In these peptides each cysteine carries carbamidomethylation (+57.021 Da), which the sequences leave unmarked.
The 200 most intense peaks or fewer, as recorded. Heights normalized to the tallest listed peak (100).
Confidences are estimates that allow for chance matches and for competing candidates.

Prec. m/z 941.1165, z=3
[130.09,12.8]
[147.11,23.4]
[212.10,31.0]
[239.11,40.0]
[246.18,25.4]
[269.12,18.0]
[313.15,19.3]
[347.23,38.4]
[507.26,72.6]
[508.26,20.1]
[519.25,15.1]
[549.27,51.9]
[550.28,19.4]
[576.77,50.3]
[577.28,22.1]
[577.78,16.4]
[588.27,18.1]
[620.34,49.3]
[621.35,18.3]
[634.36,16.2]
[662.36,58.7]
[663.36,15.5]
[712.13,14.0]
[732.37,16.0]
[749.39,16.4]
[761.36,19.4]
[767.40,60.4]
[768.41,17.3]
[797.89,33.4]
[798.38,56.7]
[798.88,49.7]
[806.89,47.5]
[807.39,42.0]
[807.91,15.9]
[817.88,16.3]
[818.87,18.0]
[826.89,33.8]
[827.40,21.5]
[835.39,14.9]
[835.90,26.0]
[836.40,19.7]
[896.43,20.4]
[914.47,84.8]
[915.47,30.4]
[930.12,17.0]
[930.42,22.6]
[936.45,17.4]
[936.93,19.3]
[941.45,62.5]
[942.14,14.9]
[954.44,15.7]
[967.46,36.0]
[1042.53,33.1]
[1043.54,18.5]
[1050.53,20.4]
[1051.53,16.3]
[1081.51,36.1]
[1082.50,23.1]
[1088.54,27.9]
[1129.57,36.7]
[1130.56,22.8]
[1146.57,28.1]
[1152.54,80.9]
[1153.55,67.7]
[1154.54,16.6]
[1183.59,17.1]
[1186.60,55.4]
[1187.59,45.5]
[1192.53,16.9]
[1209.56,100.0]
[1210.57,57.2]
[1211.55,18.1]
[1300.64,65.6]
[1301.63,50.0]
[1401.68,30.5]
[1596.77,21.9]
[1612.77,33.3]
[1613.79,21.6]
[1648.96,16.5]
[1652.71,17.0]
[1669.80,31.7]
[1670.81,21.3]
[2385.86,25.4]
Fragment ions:
y(1) +K 147.11
y(2) +V 246.18
y(3) +T 347.23
y(4) +C 507.26
y(5) +L 620.34
y(6) +F 767.40
y(7) +F 914.47
y(8) +Q 1042.53
y(9) +S 1129.57
y(10) +G 1186.60
y(11) +N 1300.64
y(12) +T 1401.68
y(14) +PN 1612.77
y(14)^2+ 806.89
y(15) +G 1669.80
y(15)^2+ 835.39
b(2) +HT 239.11
b(6) 549.27
b(7) +L 662.36
b(8) +S 749.39
b(9) +M(ox) 896.43
b(10) +A 967.46
b(11) +N 1081.51
b(12) +A 1152.54
b(12)^2+ 576.77
b(13) +G 1209.56
b(16)^2+ +PNT 761.36
b(20)^2+ 954.44
y(1)-NH3 130.09
y(14)-H2O^2+ 797.89
y(14)-NH3^2+ 798.38
y(15)-NH3^2+ 826.89
b(12)-CH4SO 1088.54
b(13)-NH3 1192.53
internal PN 212.10
internal GPN 269.12
internal PNT 313.15
y(4) iso1 508.26
b(6) iso1 550.28
b(12)^2+ iso1 577.28
b(12)^2+ iso2 577.78
y(5) iso1 621.35
b(7) iso1 663.36
y(6) iso1 768.41
y(14)-NH3^2+ iso1 798.88
y(14)^2+ iso1 807.39
y(15)-NH3^2+ iso1 827.40
y(7) iso1 915.47
y(8) iso1 1043.54
b(11) iso1 1082.50
b(12) iso1 1153.55
b(12) iso2 1154.54
b(13) iso1 1210.57
y(15) iso1 1670.81
Proposed sequence: HTGPGVLSM(ox)ANAGPNTNGSQFFLCTVK
ID confidence: near certain, 99%
Calculated mass: 2820.3323 Da
Precursor error: -1.7 ppm
Explained intensity: 75%
Backbone bonds with an ion: 21 of 26
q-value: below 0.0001
Observed mass: 2820.328 Da

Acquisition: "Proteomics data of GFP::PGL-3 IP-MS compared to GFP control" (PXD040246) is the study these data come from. Origin (species): Caenorhabditis elegans. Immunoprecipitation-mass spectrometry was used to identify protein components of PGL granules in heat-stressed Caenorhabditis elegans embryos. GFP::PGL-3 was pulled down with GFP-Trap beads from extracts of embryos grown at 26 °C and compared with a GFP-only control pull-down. Sample conditions: material: embryos; treatment: heat stress (26 °C); extract: GFP-Trap immunoprecipitation. Proteolysis was carried out with trypsin. Fragmentation: HCD; instrument: Orbitrap Exploris 480.